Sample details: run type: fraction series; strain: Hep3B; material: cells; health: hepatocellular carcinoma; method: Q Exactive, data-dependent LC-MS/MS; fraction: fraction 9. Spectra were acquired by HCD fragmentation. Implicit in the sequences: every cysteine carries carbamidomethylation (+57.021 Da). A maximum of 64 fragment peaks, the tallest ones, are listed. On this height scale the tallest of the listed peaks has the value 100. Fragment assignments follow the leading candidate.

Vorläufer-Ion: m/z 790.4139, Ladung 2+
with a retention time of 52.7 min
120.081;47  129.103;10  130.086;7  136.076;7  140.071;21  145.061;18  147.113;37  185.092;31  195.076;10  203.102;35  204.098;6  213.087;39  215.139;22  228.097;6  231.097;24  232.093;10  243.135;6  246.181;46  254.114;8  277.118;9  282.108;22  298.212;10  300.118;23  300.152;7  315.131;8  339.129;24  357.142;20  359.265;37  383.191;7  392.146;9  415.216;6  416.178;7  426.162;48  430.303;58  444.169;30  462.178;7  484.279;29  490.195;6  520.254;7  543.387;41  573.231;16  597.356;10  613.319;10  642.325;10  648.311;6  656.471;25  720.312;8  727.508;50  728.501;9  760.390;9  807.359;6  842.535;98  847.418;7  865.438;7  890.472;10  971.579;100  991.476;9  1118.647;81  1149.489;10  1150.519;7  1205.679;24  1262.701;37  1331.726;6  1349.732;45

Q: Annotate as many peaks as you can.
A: 147.113 y1 +K | 246.181 y2 +V | 359.265 y3 +I | 430.303 y4 +A | 543.387 y5 +L | 656.471 y6 +L | 727.508 y7 +A | 842.535 y8 +D | 971.579 y9 +E | 1118.647 y10 +F | 1205.679 y11 +S | 1262.701 y12 +G | 1349.732 y13 +S | 231.097 b2 +ET | 1150.519 b11 | 129.103 y1-H2O | 130.086 y1-NH3 | 1331.726 y13-H2O | 213.087 b2-H2O | 300.118 b3-H2O | 357.142 b4-H2O | 444.169 b5-H2O | 203.102 a2 | 145.061 int SG | 232.093 int SGS | 277.118 int FE | 298.212 int ALL | 392.146 int FED | 120.081 imm(F)

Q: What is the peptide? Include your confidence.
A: ETSGSFEDALLAIVK
Est. probability: 99%

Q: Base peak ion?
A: m/z: 971.579 | Ion: y9 | Description: the last 9 residues (EDALLAIVK), charge 1+

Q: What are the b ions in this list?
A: b2 and b11.

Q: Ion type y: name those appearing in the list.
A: y1, y2, y3, y4, y5, y6, y7, y8, y9, y10, y11, y12 and y13.

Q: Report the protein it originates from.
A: Annexin A4 (ANXA4, P09525), residues 227 to 241.